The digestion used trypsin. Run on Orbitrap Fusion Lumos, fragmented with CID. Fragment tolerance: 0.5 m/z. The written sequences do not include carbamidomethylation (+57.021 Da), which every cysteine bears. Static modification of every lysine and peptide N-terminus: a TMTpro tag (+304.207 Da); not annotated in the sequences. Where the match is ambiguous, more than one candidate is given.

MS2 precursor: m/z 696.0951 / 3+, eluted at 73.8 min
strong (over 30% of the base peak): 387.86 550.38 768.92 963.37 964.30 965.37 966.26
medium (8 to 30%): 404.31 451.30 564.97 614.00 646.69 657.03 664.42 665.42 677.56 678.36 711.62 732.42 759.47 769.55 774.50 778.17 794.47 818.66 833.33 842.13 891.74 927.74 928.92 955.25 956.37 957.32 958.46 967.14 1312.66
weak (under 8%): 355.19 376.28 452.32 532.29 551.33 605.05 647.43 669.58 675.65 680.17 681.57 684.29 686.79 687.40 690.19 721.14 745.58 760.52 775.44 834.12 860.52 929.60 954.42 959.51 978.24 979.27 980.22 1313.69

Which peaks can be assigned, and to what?
y1 +K (451.30); y2 +V (550.38); y4 +ED (794.47); y5++ +K (614.00); y6++ +T (664.42); y7++ +I (721.14); y8++ +N (778.17); y9++ +Q (842.13); b1 +V (404.31); b2 +Q (532.29); b4 +NI (759.47); b5 +T (860.52); b7++ +KE (711.62); b8++ +D (768.92); b9++ +V (818.66); y5-H2O++ (605.05); a1 (376.28); precursor-H2O+++ (690.19); y1 M+1 (452.32); y2 M+1 (551.33); b4 M+1 (760.52)

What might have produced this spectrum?
VQNITKEDVK
Probability correct: 99%

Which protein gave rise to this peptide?
Excitatory amino acid transporter 1 (Slc1a3, P24942), residues 33 to 42.